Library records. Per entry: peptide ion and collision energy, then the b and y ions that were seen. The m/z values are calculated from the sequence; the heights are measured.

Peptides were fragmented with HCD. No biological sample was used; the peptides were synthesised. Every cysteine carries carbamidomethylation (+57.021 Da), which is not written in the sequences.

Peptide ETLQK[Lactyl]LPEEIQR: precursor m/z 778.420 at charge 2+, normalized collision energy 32
<peaks>
175.119|2056 = y1
231.098|612 = b2
303.178|517 = y2
344.182|416 = b3
386.203|361 = y6 2+
416.262|571 = y3
442.745|31 = y7 2+
472.240|633 = b4
542.803|40 = y8 2+
545.304|663 = y4
606.833|100 = y9 2+
663.375|289 = y10 2+
672.356|742 = b5
674.347|341 = y5
771.400|10000 = y6
785.440|124 = b6
882.493|78 = b7
884.484|3677 = y7
1011.536|11 = b8
1084.600|2546 = y8
1140.578|50 = b9
1212.658|1245 = y9
1325.742|142 = y10
</peaks>

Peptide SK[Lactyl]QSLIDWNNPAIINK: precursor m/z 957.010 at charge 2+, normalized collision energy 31
<peaks>
147.113|2268 = y1
261.156|5635 = y2
288.155|10000 = b2
374.240|5830 = y3
416.214|5381 = b3
487.324|1492 = y4
503.246|1919 = b4
535.293|100 = y9 2+
558.361|88 = y5
592.807|209 = y10 2+
616.330|1019 = b5
655.414|5493 = y6
729.414|854 = b6
769.457|1235 = y7
770.394|134 = b13 2+
813.436|255 = y14 2+
883.500|1989 = y8
1030.520|360 = b8
1069.579|1559 = y9
1144.563|132 = b9
1184.606|3689 = y10
1258.606|72 = b10
1297.690|2942 = y11
1410.774|808 = y12
1426.696|188 = b12
1497.806|1177 = y13
1625.865|29 = y14
1652.864|50 = b14
</peaks>

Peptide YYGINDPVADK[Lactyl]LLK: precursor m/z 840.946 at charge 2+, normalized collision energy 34
<peaks>
147.113|1299 = y1
260.197|997 = y2
327.134|4646 = b2
373.281|784 = y3
384.155|7461 = b3
478.295|687 = y8 2+
497.239|479 = b4
573.397|2360 = y4
688.424|1550 = y5
726.309|320 = b6
759.461|2654 = y6
858.529|776 = y7
955.582|10000 = y8
1070.609|1974 = y9
1184.652|3999 = y10
1297.736|391 = y11
1354.758|2371 = y12
</peaks>

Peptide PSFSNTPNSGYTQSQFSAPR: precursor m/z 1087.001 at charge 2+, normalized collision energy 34
<peaks>
175.119|423 = y1
185.092|1183 = b2
272.172|1555 = y2
332.160|619 = b3
343.209|677 = y3
419.193|779 = b4
430.241|809 = y4
533.235|771 = b5
577.309|910 = y5
634.283|580 = b6
705.368|523 = y6
770.363|619 = y14 2+
792.400|1089 = y7
820.887|208 = y15 2+
845.379|120 = b8
920.458|867 = y8
1021.506|2028 = y9
1184.569|834 = y10
1241.591|2122 = y11
1328.623|1660 = y12
1442.666|947 = y13
1539.719|10000 = y14
1640.766|1044 = y15
1754.809|454 = y16
1841.841|664 = y17
</peaks>

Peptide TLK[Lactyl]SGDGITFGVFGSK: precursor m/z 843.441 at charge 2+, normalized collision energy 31
<peaks>
147.113|1245 = y1
215.139|1772 = b2
234.145|620 = y2
291.166|2194 = y3
415.255|2208 = b3
438.235|3660 = y4
478.266|28 = y9 2+
502.287|449 = b4
537.303|934 = y5
594.325|3018 = y6
674.336|91 = b6
731.357|189 = b7
736.375|426 = y14 2+
741.393|1428 = y7
770.388|140 = b15 2+
792.917|59 = y15 2+
842.441|2808 = y8
844.441|10000 = b8
945.489|145 = b9
955.525|273 = y9
1012.546|1548 = y10
1127.573|787 = y11
1149.579|121 = b11
1184.595|2209 = y12
1271.627|4265 = y13
1395.715|36 = b13
1471.743|627 = y14
</peaks>

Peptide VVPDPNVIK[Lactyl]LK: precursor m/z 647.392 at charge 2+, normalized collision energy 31
<peaks>
147.113|4380 = y1
199.144|2805 = b2
260.197|1849 = y2
296.197|262 = b3
442.284|9385 = y7 2+
460.313|2050 = y3
548.324|6729 = y9 2+
573.397|2632 = y4
672.465|1035 = y5
786.508|1129 = y6
883.561|10000 = y7
998.588|1202 = y8
1095.641|3064 = y9
</peaks>

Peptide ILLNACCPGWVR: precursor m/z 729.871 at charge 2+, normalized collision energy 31
<peaks>
175.119|4719 = y1
227.175|10000 = b2
274.187|1382 = y2
340.259|383 = b3
387.689|120 = y6 2+
454.302|699 = b4
460.267|209 = y3
467.705|126 = y7 2+
503.223|575 = y8 2+
517.288|558 = y4
525.340|334 = b5
614.341|4626 = y5
616.787|66 = y10 2+
673.329|337 = y11 2+
685.370|647 = b6
774.372|2839 = y6
845.401|299 = b7
934.402|5747 = y7
1005.439|4834 = y8
1119.482|6577 = y9
1185.554|66 = b10
1232.566|4224 = y10
1345.650|198 = y11
</peaks>

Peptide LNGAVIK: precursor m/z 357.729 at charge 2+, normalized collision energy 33
<peaks>
147.113|10000 = y1
228.134|8818 = b2
244.166|1781 = y5 2+
260.197|3257 = y2
359.265|2661 = y3
430.302|3088 = y4
601.367|3308 = y6
</peaks>